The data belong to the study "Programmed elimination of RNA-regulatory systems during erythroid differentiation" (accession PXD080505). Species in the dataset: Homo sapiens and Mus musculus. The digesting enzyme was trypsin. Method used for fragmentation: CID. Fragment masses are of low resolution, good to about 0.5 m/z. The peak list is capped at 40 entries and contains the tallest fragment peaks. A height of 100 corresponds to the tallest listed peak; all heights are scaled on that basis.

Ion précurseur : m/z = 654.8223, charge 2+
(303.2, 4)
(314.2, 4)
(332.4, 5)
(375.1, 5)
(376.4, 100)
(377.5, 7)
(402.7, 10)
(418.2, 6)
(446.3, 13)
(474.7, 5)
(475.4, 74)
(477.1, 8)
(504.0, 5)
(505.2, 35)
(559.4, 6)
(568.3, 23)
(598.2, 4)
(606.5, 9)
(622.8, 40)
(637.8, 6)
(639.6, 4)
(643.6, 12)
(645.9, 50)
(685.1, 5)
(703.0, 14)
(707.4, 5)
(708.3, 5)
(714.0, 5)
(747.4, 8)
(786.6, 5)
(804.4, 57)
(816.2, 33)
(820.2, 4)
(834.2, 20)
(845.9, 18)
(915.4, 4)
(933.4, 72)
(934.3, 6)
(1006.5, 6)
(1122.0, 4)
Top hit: [+42.0106]-MEDSPTMVK[+229.1629] (near certain)
PTMs: acetylation on the N-terminus and a TMT 6/10/11-plex tag on K9
Share of listed intensity explained: 80%
Backbone bonds with an ion: 8 of 8
Source protein: Urea transporter 1 (Slc14a1, Q8VHL0)
Residues: 1-9
Organism: Mus musculus
Precursor neutral mass: 1307.630 Da
Order not shown by the fragments: none
Labelled peaks: 376.4: y1, 475.4: y2, 933.4: b8, 804.4: y5, 645.9: prec-H2O^2, 505.2: b4, 816.2: b7-H2O, 568.3: y8^2, 834.2: b7, 703.0: b6, 446.3: y6^2, 402.7: y5^2, 606.5: y3, 477.1: a4, 377.5: y1 iso1, 934.3: b8 iso1, 418.2: b3, 1006.5: y7, 504.0: y7^2, 707.4: y4, 786.6: y5-H2O, 303.2: b2, 915.4: b8-H2O